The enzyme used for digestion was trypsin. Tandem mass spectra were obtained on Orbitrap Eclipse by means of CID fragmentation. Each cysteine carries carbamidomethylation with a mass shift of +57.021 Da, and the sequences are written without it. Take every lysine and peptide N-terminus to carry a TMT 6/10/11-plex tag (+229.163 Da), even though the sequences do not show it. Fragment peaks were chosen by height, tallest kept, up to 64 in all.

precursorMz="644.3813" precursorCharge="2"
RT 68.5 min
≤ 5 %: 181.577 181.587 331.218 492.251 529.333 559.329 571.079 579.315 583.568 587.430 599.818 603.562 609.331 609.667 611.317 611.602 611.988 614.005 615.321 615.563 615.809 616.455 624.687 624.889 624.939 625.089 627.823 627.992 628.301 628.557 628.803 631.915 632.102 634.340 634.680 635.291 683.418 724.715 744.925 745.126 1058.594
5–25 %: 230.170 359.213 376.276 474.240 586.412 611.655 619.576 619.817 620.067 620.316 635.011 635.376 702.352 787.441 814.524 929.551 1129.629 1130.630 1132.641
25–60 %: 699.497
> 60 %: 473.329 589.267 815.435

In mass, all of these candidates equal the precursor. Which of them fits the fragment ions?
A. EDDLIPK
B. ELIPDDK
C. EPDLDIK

Answer: A
b and y ions with a match: 11 for A, 3 for B and 3 for C.

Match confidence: 0.99
Annotation: whole tag (230.170) | a1 (331.218) | b1 (359.213) | y1 (376.276) | y2 (473.329) | b2 (474.240) | y3 (586.412) | b3 (589.267) | prec-18^2 (635.376) | y4 (699.497) | b4 (702.352) | a5 (787.441) | y5 (814.524) | b5 (815.435) | y6 (929.551)